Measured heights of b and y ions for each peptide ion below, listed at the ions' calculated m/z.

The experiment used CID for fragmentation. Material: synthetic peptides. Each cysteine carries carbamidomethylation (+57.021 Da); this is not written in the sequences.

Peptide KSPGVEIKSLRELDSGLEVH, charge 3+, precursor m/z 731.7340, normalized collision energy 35
216.134	1	b2
235.142	1	b5++
249.140	1	y4++
255.145	5	y2
313.187	1	b3
321.166	1	y6++
356.205	1	b7++
370.208	1	b4
378.680	1	y7++
384.188	2	y3
420.253	1	b8++
435.222	1	y8++
469.277	1	b5
497.272	2	y4
520.311	1	b10++
554.293	2	y5
577.794	2	y10++
598.320	3	b6
598.362	3	b11++
634.336	2	y11++
641.325	24	y6
662.883	4	b12++
677.852	8	y12++
711.404	6	b7
719.425	12	b13++
741.899	3	y13++
756.352	4	y7
776.938	32	b14++
798.441	6	y14++
820.454	2	b15++
839.499	3	b8
848.965	2	b16++
862.963	25	y15++
869.436	3	y8
905.507	5	b17++
912.497	32	y16++
926.531	1	b9
941.007	7	y17++
970.028	46	b18++
989.534	100	y18++
998.479	3	y9
1019.563	83	b19++
1033.050	42	y19++
1039.615	1	b10
1154.580	1	y10
1195.716	1	b11
1267.664	1	y11
1324.758	1	b12
1354.696	1	y12
1437.842	1	b13
1482.791	1	y13
1552.869	1	b14
1595.875	1	y14
1639.901	1	b15
1724.918	1	y15
1823.986	1	y16

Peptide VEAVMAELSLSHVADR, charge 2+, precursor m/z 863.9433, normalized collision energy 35
290.146	2	y2
300.155	5	b3
361.183	5	y3
399.224	5	b4
460.251	4	y4
499.275	6	y9++
530.264	1	b5
563.796	4	y10++
597.310	14	y5
599.315	3	y11++
601.301	8	b6
634.321	7	b12++
684.342	33	y6
714.369	10	y13++
730.344	17	b7
749.888	30	y14++
776.887	4	b15++
797.426	100	y7
814.409	12	y15++
843.428	43	b8
884.458	40	y8
930.460	10	b9
997.543	24	y9
1043.544	7	b10
1126.585	28	y10
1130.576	1	b11
1197.622	22	y11
1267.635	2	b12
1328.663	22	y12
1366.703	6	b13
1437.741	6	b14
1498.768	1	y14
1552.768	6	b15

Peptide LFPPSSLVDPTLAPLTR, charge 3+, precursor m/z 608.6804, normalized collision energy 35
175.119	1	y1
195.129	1	y3++
261.160	9	b2
276.167	1	y2
279.174	2	y5++
335.716	1	y6++
358.213	2	b3
386.240	2	y7++
389.251	1	y3
434.766	16	y8++
455.265	3	b4
486.303	26	y4
492.280	8	y9++
541.814	7	y10++
542.297	3	b5
557.341	14	y5
598.356	3	y11++
629.329	3	b6
641.872	1	y12++
670.425	18	y6
685.388	6	y13++
742.413	5	b7
771.472	3	y7
782.441	100	y15++
841.482	5	b8
868.525	4	y8
956.509	4	b9
983.552	2	y9
1053.562	1	b10
1082.620	1	y10
1154.609	1	b11
1267.693	1	b12
1338.730	1	b13
1466.821	1	y14

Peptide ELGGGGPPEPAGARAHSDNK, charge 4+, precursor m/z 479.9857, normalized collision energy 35
147.113	1	y1
188.595	1	y3++
224.442	1	y6+++
232.111	1	y4++
243.134	4	b2
261.156	8	y2
276.475	1	y7+++
300.155	1	y8+++
300.155	1	b3
300.640	1	y5++
319.162	1	y9+++
336.159	1	y6++
357.177	1	b4
375.192	100	y11+++
414.198	1	b5
414.210	1	y7++
449.728	1	y8++
450.557	8	y13+++
463.215	1	y4
471.220	53	b6
482.908	6	y14+++
501.915	73	y15+++
513.757	3	y10++
520.922	68	y16+++
539.929	18	y17+++
558.936	71	y18+++
562.284	79	y11++
568.273	2	b7
590.943	1	b19+++
600.274	1	y5
626.805	3	y12++
665.325	1	b8
671.311	1	y6
675.331	16	y13++
723.858	2	y14++
752.369	1	y15++
771.376	1	b17++
794.368	8	b9
809.390	1	y17++
827.412	1	y7
898.449	1	y8
1026.508	1	y10
1123.560	1	y11

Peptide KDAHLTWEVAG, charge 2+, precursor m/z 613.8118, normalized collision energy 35
244.129	3	b2
246.145	2	y3
283.158	1	b5++
315.166	1	b3
375.187	2	y4
426.722	2	b7++
452.225	6	b4
491.243	11	b8++
492.251	5	y9++
540.777	100	b9++
561.267	7	y5
565.309	17	b5
576.296	96	b10++
662.314	4	y6
666.357	6	b6
775.398	3	y7
852.436	6	b7
912.457	2	y8
981.479	10	b8
983.495	6	y9
1080.547	6	b9
1098.521	4	y10
1151.584	1	b10

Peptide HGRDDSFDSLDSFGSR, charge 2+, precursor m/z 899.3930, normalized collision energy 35
262.151	1	y2
319.172	1	y3
351.189	3	b3
434.712	1	y8++
465.689	1	b8++
466.216	12	b4
466.241	12	y4
492.225	1	y9++
509.205	3	b9++
553.273	77	y5
565.747	1	b10++
565.759	1	y10++
581.243	37	b5
609.275	1	y11++
623.260	2	b11++
666.776	1	b12++
666.789	1	y12++
668.275	5	b6
668.300	5	y6
724.302	1	y13++
740.310	1	b13++
768.821	2	b14++
781.384	4	y7
802.353	7	y14++
812.337	2	b15++
815.343	4	b7
830.864	6	y15++
868.416	100	y8
930.370	83	b8
983.443	5	y9
1017.402	1	b9
1130.486	5	b10
1130.511	5	y10
1217.543	43	y11
1245.513	69	b11
1332.545	14	b12
1332.570	14	y12
1447.597	6	y13
1479.614	1	b13
1536.635	1	b14
1603.698	1	y14
1623.667	2	b15

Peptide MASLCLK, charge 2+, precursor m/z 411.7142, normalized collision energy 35
147.113	1	y1
203.085	30	b2
260.197	1	y2
267.159	1	y4++
290.117	3	b3
310.675	1	y5++
346.194	1	y6++
403.201	24	b4
420.228	5	y3
533.312	7	y4
563.232	1	b5
620.344	100	y5
676.316	2	b6
691.381	44	y6

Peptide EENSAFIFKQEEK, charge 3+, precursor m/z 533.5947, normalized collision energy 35
203.103	1	y3++
259.092	3	b2
267.132	1	y4++
276.155	10	y2
331.179	10	y5++
373.135	1	b3
404.714	19	y6++
405.198	19	y3
460.167	1	b4
461.256	30	y7++
533.257	1	y4
533.764	1	b9++
534.790	2	y8++
570.308	76	y9++
597.793	2	b10++
613.824	69	y10++
661.352	8	y5
662.314	19	b11++
670.846	100	y11++
678.273	3	b6
726.836	2	b12++
791.357	1	b7
808.420	10	y6
921.504	1	y7
938.425	2	b8
1066.520	1	b9

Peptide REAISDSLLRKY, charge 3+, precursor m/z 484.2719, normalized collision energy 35
179.098	1	b3++
182.081	44	y1
233.642	1	y3++
279.156	4	b5++
286.151	4	b2
290.184	9	y4++
310.176	12	y2
336.669	2	b6++
346.726	10	y5++
357.188	23	b3
380.185	6	b7++
390.242	100	y6++
436.727	2	b8++
447.756	38	y7++
466.277	52	y3
470.272	35	b4
491.272	4	y8++
493.269	1	b9++
557.304	21	b5
571.320	30	b10++
579.361	61	y4
583.332	4	y10++
635.367	73	b11++
647.854	2	y11++
672.331	62	b6
692.445	12	y5
759.363	20	b7
779.477	9	y6
872.447	5	b8
894.504	6	y7
981.536	2	y8
985.531	1	b9
1094.620	1	y9
1141.632	3	b10
1165.658	1	y10

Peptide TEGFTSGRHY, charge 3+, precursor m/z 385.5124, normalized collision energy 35
231.098	66	b2
310.151	3	y5++
360.675	12	y6++
418.698	1	b8++
462.720	100	y8++
475.241	1	y3
527.241	78	y9++
532.263	7	y4
536.235	1	b5
619.295	9	y5
623.267	1	b6
680.289	1	b7
720.342	8	y6
836.390	1	b8
867.411	1	y7
924.432	1	y8

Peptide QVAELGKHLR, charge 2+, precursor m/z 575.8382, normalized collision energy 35
175.119	12	y1
228.134	9	b2
288.203	15	y2
299.171	6	b3
305.693	1	y5++
362.235	17	y6++
363.711	1	b7++
425.262	74	y3
428.214	15	b4
432.240	4	b8++
462.275	45	y8++
541.298	20	b5
553.357	100	y4
598.320	6	b6
610.378	58	y5
723.462	42	y6
726.414	16	b7
852.505	24	y7
863.473	2	b8
923.542	73	y8
976.557	20	b9
1022.611	24	y9